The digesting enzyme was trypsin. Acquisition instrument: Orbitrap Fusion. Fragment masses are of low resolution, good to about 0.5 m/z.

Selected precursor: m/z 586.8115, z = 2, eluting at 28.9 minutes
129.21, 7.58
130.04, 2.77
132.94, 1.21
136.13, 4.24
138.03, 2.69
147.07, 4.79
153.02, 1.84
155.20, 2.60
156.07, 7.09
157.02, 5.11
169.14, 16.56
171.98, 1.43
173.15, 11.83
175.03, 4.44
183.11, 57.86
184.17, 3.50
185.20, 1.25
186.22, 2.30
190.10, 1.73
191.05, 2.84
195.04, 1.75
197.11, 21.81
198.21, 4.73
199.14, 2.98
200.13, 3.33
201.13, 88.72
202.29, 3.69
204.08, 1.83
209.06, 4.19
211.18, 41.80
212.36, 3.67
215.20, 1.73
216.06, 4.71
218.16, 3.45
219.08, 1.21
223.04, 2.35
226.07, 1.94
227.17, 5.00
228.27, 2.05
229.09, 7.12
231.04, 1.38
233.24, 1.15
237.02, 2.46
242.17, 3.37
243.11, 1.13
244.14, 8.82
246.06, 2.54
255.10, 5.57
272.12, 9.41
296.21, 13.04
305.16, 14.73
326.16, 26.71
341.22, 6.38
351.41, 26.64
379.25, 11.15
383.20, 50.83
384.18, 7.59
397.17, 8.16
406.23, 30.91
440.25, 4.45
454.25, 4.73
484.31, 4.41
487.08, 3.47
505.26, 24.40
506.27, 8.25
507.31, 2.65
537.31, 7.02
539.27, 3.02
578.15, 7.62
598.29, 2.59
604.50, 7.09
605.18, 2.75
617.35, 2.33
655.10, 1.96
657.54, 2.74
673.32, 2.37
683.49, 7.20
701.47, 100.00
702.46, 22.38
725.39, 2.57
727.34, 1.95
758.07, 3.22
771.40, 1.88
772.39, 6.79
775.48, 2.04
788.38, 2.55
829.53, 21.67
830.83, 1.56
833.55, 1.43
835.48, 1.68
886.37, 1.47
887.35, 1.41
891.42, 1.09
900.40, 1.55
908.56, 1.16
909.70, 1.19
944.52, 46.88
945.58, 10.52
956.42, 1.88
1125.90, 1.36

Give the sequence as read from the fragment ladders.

Charge 2+ and m/z 586.8115 put the neutral mass of the precursor at 1171.608 Da.

The y ladder begins at 19.018 (water plus a proton) and is read from the C-terminus:
y1 147.07: +128.05 = K/Q
y2 218.16: +71.09 = A
y3 305.16: +87.00 = S
y4 406.23: +101.07 = T
y5 505.26: +99.03 = V
y6 604.50: +99.24 = V
y7 701.47: +96.97 = P
y8 772.39: +70.92 = A
y9 829.53: +57.14 = G
y10 944.52: +114.99 = D
Step from the last y ion to MH+: 228.10 = a gap, perhaps D + L/I, or E + V, or M + P, or N + N

From these steps alone: <228.10>DGAPVVTSA(K/Q).

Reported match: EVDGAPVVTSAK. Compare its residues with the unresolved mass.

- EV: calculated 228.111, observed 228.10
The peptide's calculated mass is 1171.608 Da.

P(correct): 0.99
Marked peaks: 147.07 = y(1) | 200.13 = y(2)-H2O | 201.13 = a(2) | 211.18 = b(2)-H2O | 218.16 = y(2) | 229.09 = b(2) | 305.16 = y(3) | 326.16 = b(3)-H2O | 351.41 = y(7) 2+ | 383.20 = b(4)-H2O | 406.23 = y(4) | 454.25 = b(5)-H2O | 505.26 = y(5) | 506.27 = y(5) M+1 | 604.50 = y(6) | 683.49 = y(7)-H2O | 701.47 = y(7) | 702.46 = y(7) M+1 | 772.39 = y(8) | 829.53 = y(9) | 944.52 = y(10) | 945.58 = y(10) M+1